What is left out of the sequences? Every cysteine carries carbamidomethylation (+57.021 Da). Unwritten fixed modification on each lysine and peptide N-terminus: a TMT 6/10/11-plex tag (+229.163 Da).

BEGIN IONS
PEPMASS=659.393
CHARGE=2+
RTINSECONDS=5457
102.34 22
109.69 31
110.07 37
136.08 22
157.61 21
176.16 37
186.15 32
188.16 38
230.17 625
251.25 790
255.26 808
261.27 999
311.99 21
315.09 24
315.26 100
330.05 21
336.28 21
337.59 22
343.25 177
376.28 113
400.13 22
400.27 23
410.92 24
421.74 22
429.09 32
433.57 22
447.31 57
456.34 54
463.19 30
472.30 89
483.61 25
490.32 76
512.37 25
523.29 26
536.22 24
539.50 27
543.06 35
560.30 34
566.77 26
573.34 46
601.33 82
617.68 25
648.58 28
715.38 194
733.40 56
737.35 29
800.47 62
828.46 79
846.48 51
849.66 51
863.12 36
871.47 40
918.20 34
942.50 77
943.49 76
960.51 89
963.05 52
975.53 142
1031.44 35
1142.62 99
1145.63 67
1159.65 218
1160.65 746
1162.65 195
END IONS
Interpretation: LEENLNK
Confidence: 0.85
Other possibilities: LEENINK, probability 0.05
The I/L forms fit the peaks equally well.
Intensity explained: 26%
Bonds covered: 6 of 6
Measured neutral mass: 1316.771 Da
Peak identities for the first candidate:
m/z 376.28: y1 +K
m/z 490.32: y2 +N
m/z 846.48: y5 +ENL
m/z 975.53: y6 +E
m/z 343.25: b1 +L
m/z 472.30: b2 +E
m/z 601.33: b3 +E
m/z 715.38: b4 +N
m/z 828.46: b5 +L
m/z 942.50: b6 +N
m/z 315.26: a1
m/z 573.34: a3
m/z 800.47: a5
m/z 230.17: cleaved tag

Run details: The sample comes from Mytilus galloprovincialis. Recorded for this sample: run type: fraction series; material: gills; mixed conditions: control, solvent control (acetone) and TDCPP 10 µg/L at 7 and 28 days; extract: high pH reversed-phase peptide fraction; fraction: fraction 4. The enzyme used for digestion was trypsin. Instrument: LTQ Orbitrap Elite.